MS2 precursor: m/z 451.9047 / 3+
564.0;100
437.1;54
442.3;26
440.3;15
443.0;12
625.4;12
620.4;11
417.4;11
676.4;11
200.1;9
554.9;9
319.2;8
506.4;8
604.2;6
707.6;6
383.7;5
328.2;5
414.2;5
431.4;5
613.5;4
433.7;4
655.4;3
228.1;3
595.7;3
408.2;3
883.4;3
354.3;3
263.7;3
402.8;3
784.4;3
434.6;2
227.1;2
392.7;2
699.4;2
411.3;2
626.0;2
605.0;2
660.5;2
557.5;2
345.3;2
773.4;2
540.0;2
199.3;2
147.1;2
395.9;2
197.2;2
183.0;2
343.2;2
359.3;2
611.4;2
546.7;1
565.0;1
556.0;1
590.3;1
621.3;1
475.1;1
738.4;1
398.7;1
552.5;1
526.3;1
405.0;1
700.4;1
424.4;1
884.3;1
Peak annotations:
a2	200.1
b2	228.1
y4++	263.7
y5-H2O++	319.2
y5++	328.2
y6++	392.7
y7++	442.3
y8++	506.4
y9-H2O++	554.9
y9++	564.0
b10++	604.2
y10++	620.4
y5	655.4
b6	699.4
b6 isotope	700.4
y6	784.4
y7	883.4
y7 isotope	884.3
Top hit: NIDKVEEHIEK [99%]
Mods: none
Formula: C58H96N16O21
Monoisotopic mass: 1352.6936 Da
Bond coverage: 8 of 10
Protein's organism: Oryza sativa
Precursor neutral mass: 1352.692 Da
Order taken from the database: H8-E10

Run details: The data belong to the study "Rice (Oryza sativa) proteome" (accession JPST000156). Taxon: Oryza sativa. Sample conditions: material: undifferentiated cultured cells; extract: tryptic digest. enzyme=trypsin. Which instrument? LTQ Orbitrap. Fragment masses are of low resolution, good to about 0.5 m/z.